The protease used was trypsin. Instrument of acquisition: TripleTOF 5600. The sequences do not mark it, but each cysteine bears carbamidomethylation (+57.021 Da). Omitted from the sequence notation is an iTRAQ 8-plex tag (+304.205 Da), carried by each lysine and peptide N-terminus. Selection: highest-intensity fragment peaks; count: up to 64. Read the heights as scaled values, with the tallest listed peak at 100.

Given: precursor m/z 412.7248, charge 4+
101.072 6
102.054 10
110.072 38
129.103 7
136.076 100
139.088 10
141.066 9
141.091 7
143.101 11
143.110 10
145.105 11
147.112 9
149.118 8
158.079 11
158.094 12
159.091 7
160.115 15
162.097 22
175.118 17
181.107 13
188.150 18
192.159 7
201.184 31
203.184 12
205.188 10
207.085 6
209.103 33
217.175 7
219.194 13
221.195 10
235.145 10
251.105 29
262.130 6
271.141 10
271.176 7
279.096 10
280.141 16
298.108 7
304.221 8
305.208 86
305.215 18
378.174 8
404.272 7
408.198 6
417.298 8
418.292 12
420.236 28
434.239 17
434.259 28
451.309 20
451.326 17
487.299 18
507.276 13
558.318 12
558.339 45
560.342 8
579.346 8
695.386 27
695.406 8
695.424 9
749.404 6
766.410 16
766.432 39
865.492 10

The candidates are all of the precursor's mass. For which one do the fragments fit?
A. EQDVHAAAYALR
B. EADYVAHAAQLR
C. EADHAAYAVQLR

The answer is B.

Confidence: 99%
Assignments:
m/z 136.076: imm(Y)
m/z 558.339: y5
m/z 766.432: y7
m/z 110.072: imm(H)
m/z 434.259: b1
m/z 695.386: y6
m/z 305.215: cleaved tag
m/z 487.299: y4
m/z 175.118: y1
m/z 280.141: int. AHA
m/z 158.094: y1-NH3
m/z 271.141: int. AAQ
m/z 102.054: imm(E)
m/z 865.492: y8
m/z 271.176: y2-NH3
m/z 749.404: y7-NH3
m/z 101.072: imm(Q)
m/z 408.198: int. HAAQ